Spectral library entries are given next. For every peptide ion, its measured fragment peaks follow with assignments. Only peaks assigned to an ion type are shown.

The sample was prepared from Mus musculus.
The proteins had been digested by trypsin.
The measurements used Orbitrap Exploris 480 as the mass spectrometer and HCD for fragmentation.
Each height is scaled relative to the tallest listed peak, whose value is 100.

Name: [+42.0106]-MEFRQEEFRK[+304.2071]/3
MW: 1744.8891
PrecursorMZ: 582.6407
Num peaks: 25
120.082 100 immonium F
146.064 91 a1
174.059 74 b1
303.103 42 b2
305.216 38 intact tag
377.751 76 y3(2+)
442.273 19 y4(2+)
451.323 44 y1
481.943 33 y8(3+)
570.824 26 y6(2+)
578.278 11 a4
590.399 17 y2-NH3
606.275 33 b4
640.362 25 y7-NH3(2+)
648.301 18 b9(2+)
648.800 19 b9(2+)+i
713.896 22 y8-NH3(2+)
734.334 11 b5
778.420 21 y9-NH3(2+)
778.920 26 y9-NH3(2+)+i
835.382 38 a6
863.377 53 b6
964.425 46 a7
992.420 96 b7
1139.492 16 b8
P(correct): 99%

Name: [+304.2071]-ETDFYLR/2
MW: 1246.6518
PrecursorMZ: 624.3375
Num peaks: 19
120.082 25 immonium F
136.077 56 immonium Y
158.094 20 y1-NH3
175.120 94 y1
271.179 13 y2-NH3
288.205 7 y2
305.215 16 intact tag
364.153 5 int. TDF
434.243 6 y3-NH3
434.261 11 b1
451.269 5 y3
598.339 100 y4
650.336 58 b3
713.367 5 y5
769.412 5 a4
797.408 29 b4
814.414 20 y6
932.476 7 a5
960.470 16 b5
P(correct): 99%

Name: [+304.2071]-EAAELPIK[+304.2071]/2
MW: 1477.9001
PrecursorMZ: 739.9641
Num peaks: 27
183.150 3 int. LP-CO
211.145 2 int. LP
272.126 3 int. AAE
305.216 12 intact tag
406.265 6 a1
434.260 27 b1
451.323 40 y1
477.303 4 a2
505.298 19 b2
548.340 5 a3
564.407 5 y2
576.336 27 b3
643.449 3 y3-H2O
661.461 100 y3
677.383 13 a4
705.378 83 b4
730.957 2 precursor-H2O(2+)
774.546 22 y4
790.467 10 a5
818.463 70 b5
885.581 2 y5-H2O
903.590 4 y5
915.518 4 b6
974.628 8 y6
1000.609 2 a7
1028.602 10 b7
1045.668 7 y7
P(correct): 99%

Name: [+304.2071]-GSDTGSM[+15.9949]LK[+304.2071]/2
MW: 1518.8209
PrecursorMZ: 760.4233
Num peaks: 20
305.216 14 intact tag
362.238 8 b1
449.271 4 b2
451.323 24 y1
564.299 30 b3
564.407 11 y2
647.445 8 y3-CH4SO
665.346 7 b4
722.368 7 b5
728.424 100 precursor-CH4SO(2+)
734.478 5 y4-CH4SO
781.406 9 a6
791.500 8 y5-CH4SO
809.402 14 b6
892.440 11 b7-CH4SO
892.548 14 y6-CH4SO
956.438 3 b7
956.548 6 y6
1005.524 10 b8-CH4SO
1069.525 4 b8
P(correct): 99%

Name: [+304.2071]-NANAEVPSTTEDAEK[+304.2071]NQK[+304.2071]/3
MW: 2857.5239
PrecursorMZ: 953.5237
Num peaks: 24
305.216 19 intact tag
419.260 29 b1
451.323 29 y1
462.305 6 a2
490.298 13 b2
579.382 14 y2
604.342 27 b3
647.386 7 a4
663.411 14 y6(2+)
675.378 19 b4
693.426 22 y3
776.427 8 a5
804.423 100 b5
875.497 10 a6
886.463 11 b6-NH3
903.492 82 b6
970.030 5 y12-NH3(2+)
978.538 10 y12(2+)
979.035 20 y12(2+)+i
1125.731 11 y4
1325.818 7 y6
1440.839 7 y7
1533.754 6 b12
1956.061 8 y12
P(correct): 99%

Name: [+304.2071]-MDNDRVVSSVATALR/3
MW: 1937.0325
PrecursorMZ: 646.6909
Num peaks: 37
158.093 17 y1-NH3
173.093 6 int. AT
175.120 100 y1
271.178 16 y2-NH3
305.216 15 intact tag
342.216 8 y3-NH3
436.258 8 b1
460.291 6 y4
468.734 9 b5(2+)
531.328 16 y5
551.286 23 b2
571.342 11 y11-NH3(2+)
579.855 60 y11(2+)
630.397 13 y6
641.019 8 precursor-NH3(3+)
654.835 19 b9(2+)
665.328 8 b3
685.877 6 y13-NH3(2+)
686.379 7 y13-NH3(2+)+i
694.391 66 y13(2+)
704.372 16 b10(2+)
717.429 23 y7
739.890 13 b11(2+)
780.358 19 b4
781.408 8 b12-H2O(2+)
781.907 13 b12-H2O(2+)+i
790.413 16 b12(2+)
790.914 19 b12(2+)+i
804.463 42 y8
816.925 6 b13-H2O(2+)
825.932 17 b13(2+)
903.531 38 y9
919.434 18 b5-NH3
1002.600 41 y10
1018.502 9 b6-NH3
1141.677 6 y11-NH3
1485.779 6 y14-NH3
P(correct): 99%